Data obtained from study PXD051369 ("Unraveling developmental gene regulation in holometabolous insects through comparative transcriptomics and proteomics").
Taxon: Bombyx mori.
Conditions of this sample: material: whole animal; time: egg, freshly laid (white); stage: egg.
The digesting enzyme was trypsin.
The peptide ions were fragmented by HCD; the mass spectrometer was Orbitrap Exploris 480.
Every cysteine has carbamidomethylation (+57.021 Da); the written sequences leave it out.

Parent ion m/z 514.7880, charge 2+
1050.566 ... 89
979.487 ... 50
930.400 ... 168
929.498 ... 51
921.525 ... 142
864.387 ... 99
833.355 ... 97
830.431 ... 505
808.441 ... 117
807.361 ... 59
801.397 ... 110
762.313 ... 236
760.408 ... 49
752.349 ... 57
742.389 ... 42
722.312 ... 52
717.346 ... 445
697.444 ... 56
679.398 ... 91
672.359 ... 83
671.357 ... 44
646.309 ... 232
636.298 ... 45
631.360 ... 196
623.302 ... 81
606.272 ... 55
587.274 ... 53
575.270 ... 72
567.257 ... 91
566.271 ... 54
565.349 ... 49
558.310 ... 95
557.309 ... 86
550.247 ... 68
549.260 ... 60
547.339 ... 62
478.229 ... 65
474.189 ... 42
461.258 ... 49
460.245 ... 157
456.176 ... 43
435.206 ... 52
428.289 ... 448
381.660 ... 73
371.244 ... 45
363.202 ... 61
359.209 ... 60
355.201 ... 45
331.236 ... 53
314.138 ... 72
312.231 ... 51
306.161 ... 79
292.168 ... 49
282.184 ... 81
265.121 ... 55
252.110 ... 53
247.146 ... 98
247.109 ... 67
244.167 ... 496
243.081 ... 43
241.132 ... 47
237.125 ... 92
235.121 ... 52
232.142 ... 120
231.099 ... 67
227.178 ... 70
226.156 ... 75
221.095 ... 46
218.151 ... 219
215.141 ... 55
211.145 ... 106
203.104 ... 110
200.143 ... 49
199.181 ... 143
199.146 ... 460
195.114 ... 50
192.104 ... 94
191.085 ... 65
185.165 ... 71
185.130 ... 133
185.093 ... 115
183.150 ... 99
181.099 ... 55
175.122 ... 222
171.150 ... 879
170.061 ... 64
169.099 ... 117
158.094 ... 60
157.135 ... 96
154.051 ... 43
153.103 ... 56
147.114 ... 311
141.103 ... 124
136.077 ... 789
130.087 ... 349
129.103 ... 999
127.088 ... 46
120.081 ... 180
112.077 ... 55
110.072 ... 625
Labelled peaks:
147.114,y1
244.167,y2
460.245,y4
575.270,y5
646.309,y6
717.346,y7
830.431,y8
929.498,y9
199.146,b2
312.231,b3
129.103,y1-H2O
130.087,y1-NH3
226.156,y2-H2O
355.201,y3-H2O
171.150,a2
314.138,int. SEP
Rank 1: VVIAADSEPK
Probability: 99%
PTMs: none; Calculated monoisotopic mass: 1027.5550 Da; Precursor mass error: +6.3 ppm; Bond coverage: 8 of 9; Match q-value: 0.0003; Species: Bombyx mori; Order not fixed by the main ion series: S7-E8
Further peaks fit a co-eluting peptide: KYTTELENHPLAK, charge 3, m/z 515.28; its peaks: y2 218.151, b2 292.168, y3 331.236, y4 428.289, y5 565.349, y6 679.398, y7 808.441, y8 921.525, b8 979.487, y9 1050.566